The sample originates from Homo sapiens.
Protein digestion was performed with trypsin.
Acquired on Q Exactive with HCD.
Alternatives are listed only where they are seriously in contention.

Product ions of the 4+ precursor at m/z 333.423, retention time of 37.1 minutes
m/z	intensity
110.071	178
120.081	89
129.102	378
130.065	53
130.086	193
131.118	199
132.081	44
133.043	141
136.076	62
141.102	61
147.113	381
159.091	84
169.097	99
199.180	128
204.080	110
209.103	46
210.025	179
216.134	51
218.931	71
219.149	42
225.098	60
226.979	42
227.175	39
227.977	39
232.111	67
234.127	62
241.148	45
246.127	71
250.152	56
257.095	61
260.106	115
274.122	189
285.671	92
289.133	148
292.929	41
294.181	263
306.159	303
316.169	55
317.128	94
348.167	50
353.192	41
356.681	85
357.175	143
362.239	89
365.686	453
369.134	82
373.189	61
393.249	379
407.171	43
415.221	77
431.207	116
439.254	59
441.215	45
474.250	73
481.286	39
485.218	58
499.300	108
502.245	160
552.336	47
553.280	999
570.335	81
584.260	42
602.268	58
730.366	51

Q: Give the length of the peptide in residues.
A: Number of residues: 11.

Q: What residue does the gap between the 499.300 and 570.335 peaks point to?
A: The match is alanine (A): gap 71.035, residue mass 71.037.

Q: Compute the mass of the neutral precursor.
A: Using (m/z − 1.00728) × 4, the mass is 1329.663 Da.

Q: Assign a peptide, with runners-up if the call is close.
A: WFPAVC(cam)AHSKK (99%)

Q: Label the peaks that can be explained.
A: 110.07 [Imm-H], 120.08 [Imm-F], 129.10 [y1-H2O], 130.09 [y1-NH3], 133.04 [Imm-C(cam)], 147.11 [y1], 159.09 [Imm-W], 241.15 [y4-H2O++], 250.15 [y4++], 285.67 [y5++], 306.16 [a2], 353.19 [internal-HSK], 356.68 [y6-H2O++], 357.18 [y6-NH3++], 362.24 [y3], 365.69 [y6++], 369.13 [internal-C(cam)AH], 415.22 [y7++], 431.21 [b3], 474.25 [a4], 481.29 [y4-H2O], 485.22 [b8++], 499.30 [y4], 502.25 [b4], 570.34 [y5], 730.37 [y6]

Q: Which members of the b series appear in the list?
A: b3, b4 and b8.

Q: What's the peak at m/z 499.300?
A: Peak at m/z 499.300, assigned y4: the last 4 residues (HSKK), charge 1+.